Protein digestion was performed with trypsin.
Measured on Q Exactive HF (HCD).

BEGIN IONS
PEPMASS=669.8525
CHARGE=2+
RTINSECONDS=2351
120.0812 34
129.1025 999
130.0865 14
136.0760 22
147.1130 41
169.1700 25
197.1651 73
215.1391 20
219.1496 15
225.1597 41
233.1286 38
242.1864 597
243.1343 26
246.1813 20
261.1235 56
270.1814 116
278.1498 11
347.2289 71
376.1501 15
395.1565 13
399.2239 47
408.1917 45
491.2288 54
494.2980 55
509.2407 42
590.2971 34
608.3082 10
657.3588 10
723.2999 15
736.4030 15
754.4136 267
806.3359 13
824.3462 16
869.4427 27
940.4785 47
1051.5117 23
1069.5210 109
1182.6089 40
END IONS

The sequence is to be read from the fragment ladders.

At charge 2+, a precursor m/z of 669.8525 gives a neutral mass of 1337.690 Da.

The y-ion series, read from the C-terminus, with a start of 19.018 (water plus a proton):
y1 147.1130: +128.0952 = K
y2 246.1813: +99.0683 = V
y3 347.2289: +101.0476 = T
y4 494.2980: +147.0691 = F
y5 657.3588: +163.0608 = Y
y6 754.4136: +97.0548 = P
y7 869.4427: +115.0291 = D
y8 940.4785: +71.0358 = A
y9 1069.5210: +129.0425 = E
y10 1182.6089: +113.0879 = L/I
Mass difference, last y ion to MH+: 156.09 = V with the terminal +57.02

b series (read from the N-terminus; start 1.007, a proton):
b2 270.1814: +269.1741 = a gap consistent with L/I + R
b3 399.2239: +129.0425 = E

The peptide matched here is [Carbamidomethyl]-VLEADPYFTVK; its mass is calculated as 1337.687 Da. Note that the steps do not separate L from I.

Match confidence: 90%
Annotated peaks: 129.10 (a1), 242.19 (a2), 754.41 (y6), 270.18 (b2), 1069.52 (y9), 347.23 (y3), 261.12 (int PY), 494.30 (y4), 940.48 (y8), 399.22 (b3), 408.19 (int PYF), 509.24 (int PYFT), 147.11 (y1), 1182.61 (y10), 233.13 (int PY-28), 120.08 (imm(F)), 869.44 (y7), 243.13 (int LE), 1051.51 (y9-18), 136.08 (imm(Y)), 215.14 (int LE-28), 246.18 (y2), 736.40 (y6-18), 376.15 (int DPY), 130.09 (y1-17), 608.31 (int PYFTV), 657.36 (y5)